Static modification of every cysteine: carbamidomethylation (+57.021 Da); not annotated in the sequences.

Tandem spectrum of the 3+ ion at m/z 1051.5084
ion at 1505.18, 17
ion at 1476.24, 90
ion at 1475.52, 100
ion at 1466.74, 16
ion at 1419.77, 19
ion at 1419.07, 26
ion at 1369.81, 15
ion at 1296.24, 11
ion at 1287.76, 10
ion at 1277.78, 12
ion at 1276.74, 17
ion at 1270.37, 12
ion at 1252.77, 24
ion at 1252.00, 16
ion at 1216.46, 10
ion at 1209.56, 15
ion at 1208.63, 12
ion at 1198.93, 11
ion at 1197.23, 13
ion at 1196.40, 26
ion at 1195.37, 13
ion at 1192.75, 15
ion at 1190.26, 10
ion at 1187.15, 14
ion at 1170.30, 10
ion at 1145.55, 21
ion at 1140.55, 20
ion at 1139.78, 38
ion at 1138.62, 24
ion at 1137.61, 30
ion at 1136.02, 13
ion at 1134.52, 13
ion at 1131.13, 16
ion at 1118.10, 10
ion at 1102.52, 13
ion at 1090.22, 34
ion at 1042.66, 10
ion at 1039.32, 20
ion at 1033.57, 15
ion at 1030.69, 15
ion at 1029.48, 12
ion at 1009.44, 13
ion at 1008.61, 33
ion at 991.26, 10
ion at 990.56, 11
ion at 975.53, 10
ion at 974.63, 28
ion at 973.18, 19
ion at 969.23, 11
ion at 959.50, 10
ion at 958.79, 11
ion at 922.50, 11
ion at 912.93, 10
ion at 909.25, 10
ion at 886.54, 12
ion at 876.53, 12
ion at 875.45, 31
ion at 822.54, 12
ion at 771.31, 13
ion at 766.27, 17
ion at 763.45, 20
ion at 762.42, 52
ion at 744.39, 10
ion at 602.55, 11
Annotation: {"762.42": "y7", "875.45": "y8", "974.63": "y9", "1137.61": "y10", "1208.63": "y11", "969.23": "y18^2", "771.31": "b6", "886.54": "b7", "1216.46": "b10", "822.54": "b14^2", "973.18": "b17^2", "1008.61": "b18^2", "1090.22": "b19^2", "1139.78": "b20^2", "1475.52": "b26^2", "744.39": "y7-18", "763.45": "y7 13C", "876.53": "y8 13C", "975.53": "y9 13C", "1138.62": "y10 13C"}
Proposed sequence: WIEDNLDSQDSNLLSDVAYVLCLDGIGK [fairly confident, 90%]
Mods: only the fixed ones
Molecular formula: C137H214N34O49S
Matched intensity: 42%
Cleavages seen: 10 of 27
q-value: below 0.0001
Stretches of unproven order: W1-L6, S8-D10, S11-L14, S15-V17, C22-I26, G27-K28

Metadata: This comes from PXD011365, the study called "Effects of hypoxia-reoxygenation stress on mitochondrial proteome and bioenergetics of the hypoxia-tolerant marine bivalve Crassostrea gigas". The sample derives from Magallana gigas. Sample details: material: gill mitochondria; extract: phosphoprotein-enriched mitochondrial proteins. Proteins were digested with trypsin. MS2 resolution: low (0.5 m/z tolerance).